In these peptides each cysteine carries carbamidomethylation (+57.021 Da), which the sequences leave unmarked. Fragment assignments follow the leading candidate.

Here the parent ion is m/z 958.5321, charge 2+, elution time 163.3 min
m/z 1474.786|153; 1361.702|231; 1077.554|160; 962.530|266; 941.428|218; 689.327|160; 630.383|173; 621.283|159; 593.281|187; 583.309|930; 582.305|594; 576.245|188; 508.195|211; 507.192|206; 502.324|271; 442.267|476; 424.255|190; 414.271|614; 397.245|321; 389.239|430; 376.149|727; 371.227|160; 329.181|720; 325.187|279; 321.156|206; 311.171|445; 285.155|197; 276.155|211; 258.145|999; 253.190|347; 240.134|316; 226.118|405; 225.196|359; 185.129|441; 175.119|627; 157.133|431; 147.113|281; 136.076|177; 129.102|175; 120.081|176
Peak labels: F immonium (120.081), y1-H2O (129.102), y1 (147.113), a2 (157.133), b2 (185.129), y2-H2O (258.145), y2 (276.155), int(LGN) (285.155), b4-H2O (311.171), b4 (329.181), y3-H2O (371.227), y3 (389.239), a5 (414.271), b5-H2O (424.255), b5 (442.267), y4 (502.324), y5 (630.383), y8 (962.530), y9 (1077.554), y12 (1361.702), y13 (1474.786)
Potential peptides:
1. ALSGLLGNLDGFQQIIEK	0.99
Mods: none
Theoretical neutral mass: 1915.0415 Da
Precursor mass error: +4.3 ppm
Intensity explained: 52%
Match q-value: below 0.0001
From protein: Exported protein (PMI0330, B4EUR2)
Protein positions: 192-209
Species: Proteus mirabilis
Stretches of unproven order: A1-L2, S3-G4, G7-L9, G11-Q13

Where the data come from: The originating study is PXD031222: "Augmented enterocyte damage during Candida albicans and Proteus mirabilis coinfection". Organisms in this study: Candida albicans and Proteus mirabilis HI4320. Proteolysis: trypsin. Data were collected on Q Exactive HF.